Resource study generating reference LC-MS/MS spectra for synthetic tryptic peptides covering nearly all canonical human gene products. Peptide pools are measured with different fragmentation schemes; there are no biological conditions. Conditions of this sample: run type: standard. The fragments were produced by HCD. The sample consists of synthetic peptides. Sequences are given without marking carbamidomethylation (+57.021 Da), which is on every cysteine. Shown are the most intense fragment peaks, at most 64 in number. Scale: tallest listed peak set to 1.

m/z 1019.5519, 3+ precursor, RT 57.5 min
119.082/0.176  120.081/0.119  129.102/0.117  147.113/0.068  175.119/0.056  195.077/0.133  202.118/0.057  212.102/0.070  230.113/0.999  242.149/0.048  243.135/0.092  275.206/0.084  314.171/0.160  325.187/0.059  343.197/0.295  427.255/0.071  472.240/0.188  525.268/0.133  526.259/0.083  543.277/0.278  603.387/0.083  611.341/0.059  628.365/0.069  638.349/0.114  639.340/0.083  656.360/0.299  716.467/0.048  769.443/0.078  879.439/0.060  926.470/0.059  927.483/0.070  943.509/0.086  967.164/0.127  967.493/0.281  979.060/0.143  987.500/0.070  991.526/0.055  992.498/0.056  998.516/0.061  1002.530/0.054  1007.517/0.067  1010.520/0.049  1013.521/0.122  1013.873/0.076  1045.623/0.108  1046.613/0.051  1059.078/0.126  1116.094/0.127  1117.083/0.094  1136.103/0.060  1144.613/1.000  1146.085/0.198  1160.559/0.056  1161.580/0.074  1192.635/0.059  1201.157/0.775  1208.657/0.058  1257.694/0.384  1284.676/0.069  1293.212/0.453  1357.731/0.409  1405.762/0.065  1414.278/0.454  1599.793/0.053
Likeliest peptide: TQLEAILGNCPRPTEAFISELLSQLKK
Confidence: confident
PTMs: only the fixed ones
Calculated monoisotopic mass: 3055.6376 Da
Share of listed intensity explained: 77%
Backbone bonds with an ion: 14 of 26
Neutral mass: 3055.634 Da
Order not shown by the fragments: T1-Q2, P11-I18, S19-L21, S23-L25
Assignments:
119.082/0.176 [?]  120.081/0.119 [Imm-F]  129.102/0.117 [y1-H2O]  147.113/0.068 [y1]  175.119/0.056 [?]  195.077/0.133 [?]  202.118/0.057 [a2]  212.102/0.070 [b2-H2O]  230.113/0.999 [b2]  242.149/0.048 [internal-QL]  243.135/0.092 [internal-LE]  275.206/0.084 [y2]  314.171/0.160 [internal-LEA]  325.187/0.059 [b3-H2O]  343.197/0.295 [b3]  427.255/0.071 [internal-LEAI]  472.240/0.188 [b4]  525.268/0.133 [b5-H2O]  526.259/0.083 [?]  543.277/0.278 [b5]  603.387/0.083 [y5]  611.341/0.059 [?]  628.365/0.069 [a6]  638.349/0.114 [b6-H2O]  639.340/0.083 [b6-NH3]  656.360/0.299 [b6]  716.467/0.048 [y6]  769.443/0.078 [b7]  879.439/0.060 [?]  926.470/0.059 [?]  927.483/0.070 [?]  943.509/0.086 [?]  967.164/0.127 [?]  967.493/0.281 [?]  979.060/0.143 [y17++]  987.500/0.070 [?]  991.526/0.055 [?]  992.498/0.056 [?]  998.516/0.061 [?]  1002.530/0.054 [?]  1007.517/0.067 [?]  1010.520/0.049 [?]  1013.521/0.122 [?]  1013.873/0.076 [parent-NH3+++]  1045.623/0.108 [y9]  1046.613/0.051 [?]  1059.078/0.126 [y18++]  1116.094/0.127 [y19++]  1117.083/0.094 [?]  1136.103/0.060 [y20-NH3++]  1144.613/1.000 [y20++]  1146.085/0.198 [?]  1160.559/0.056 [?]  1161.580/0.074 [?]  1192.635/0.059 [y21-NH3++]  1201.157/0.775 [y21++]  1208.657/0.058 [?]  1257.694/0.384 [y22++]  1284.676/0.069 [?]  1293.212/0.453 [y23++]  1357.731/0.409 [y24++]  1405.762/0.065 [y25-NH3++]  1414.278/0.454 [y25++]  1599.793/0.053 [?]